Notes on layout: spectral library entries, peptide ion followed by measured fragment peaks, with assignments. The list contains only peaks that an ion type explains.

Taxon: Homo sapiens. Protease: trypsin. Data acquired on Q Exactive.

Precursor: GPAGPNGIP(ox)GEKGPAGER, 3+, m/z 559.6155
-----
127.0866 [507] "a2"
141.1019 [45] "internal PA-CO"
143.0818 [47] "internal P(ox)G-CO"
143.1179 [189] "internal GI-CO"
155.0814 [544] "b2"
169.0975 [38] "internal PA"
171.0765 [116] "internal P(ox)G"
171.1130 [38] "internal GI"
175.1187 [112] "y1"
198.1238 [38] "a3"
208.1082 [77] "b3-H2O"
212.1029 [100] "internal PN"
226.1183 [141] "b3"
255.1456 [37] "a4"
269.1245 [164] "internal GPN"
283.1398 [94] "b4"
300.1173 [75] "internal P(ox)GE"
326.1456 [50] "internal GPNG"
354.2134 [75] "internal KGPA"
428.2152 [60] "internal P(ox)GEK"
442.2183 [61] "y9-NH3(2+)"
477.2130 [35] "b6-NH3"
495.2563 [48] "internal PNGIP(ox)"
507.2538 [462] "y10(2+)"
529.2722 [125] "y5"
534.2325 [43] "b7-NH3"
540.6117 [48] "y17(3+)"
586.2939 [314] "y6"
592.3088 [56] "y12(2+)"
647.3160 [82] "b8-NH3"
649.8272 [39] "b15-H2O(2+)"
697.8535 [154] "y14(2+)"
714.3892 [91] "y7"
726.3646 [168] "y15(2+)"
753.3754 [37] "y16-NH3(2+)"
761.8834 [171] "y16(2+)"
900.4522 [54] "y9"
1013.4991 [999] "y10"
1183.6045 [40] "y12"
-----
Assignment confidence: 0.90